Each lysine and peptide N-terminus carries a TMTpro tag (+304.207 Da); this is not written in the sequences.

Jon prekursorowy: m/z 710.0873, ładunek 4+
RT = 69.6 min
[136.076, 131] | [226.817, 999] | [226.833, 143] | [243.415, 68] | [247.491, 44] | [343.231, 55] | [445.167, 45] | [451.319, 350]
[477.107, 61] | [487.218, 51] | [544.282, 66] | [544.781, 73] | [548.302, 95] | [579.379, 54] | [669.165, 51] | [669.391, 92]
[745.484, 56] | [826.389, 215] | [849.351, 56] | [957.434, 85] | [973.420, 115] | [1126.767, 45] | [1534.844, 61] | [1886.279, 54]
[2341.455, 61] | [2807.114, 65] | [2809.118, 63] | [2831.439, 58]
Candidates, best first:
1. NEYDM[+15.9949]LMSNDGAATATYSMK - 0.80
2. NEYDMLM[+15.9949]SNDGAATATYSMK - 0.10
These differ only in where the modification sits.
Protein match: Uncharacterized protein (Bd1320, Q6MND8) | Location: 84-103 | Protein's organism: Bdellovibrio bacteriovorus
Fragment assignments under the best match:
m/z 451.319: y(1)
m/z 669.391: y(3)
m/z 548.302: b(2)
m/z 826.389: b(4)
m/z 973.420: b(5)
m/z 544.781: y(7)-NH3++
m/z 136.076: imm Y

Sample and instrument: The sample was sourced from Bdellovibrio bacteriovorus HD100. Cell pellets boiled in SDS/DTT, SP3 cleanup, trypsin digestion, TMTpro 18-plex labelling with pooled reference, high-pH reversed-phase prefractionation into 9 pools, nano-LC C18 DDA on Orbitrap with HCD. Sample details: strain: HD100 and K-12 MG1655; material: cell pellet; genotype: wild type; medium: Ca/HEPES buffer. Protease: trypsin. Measured on Orbitrap Fusion Lumos.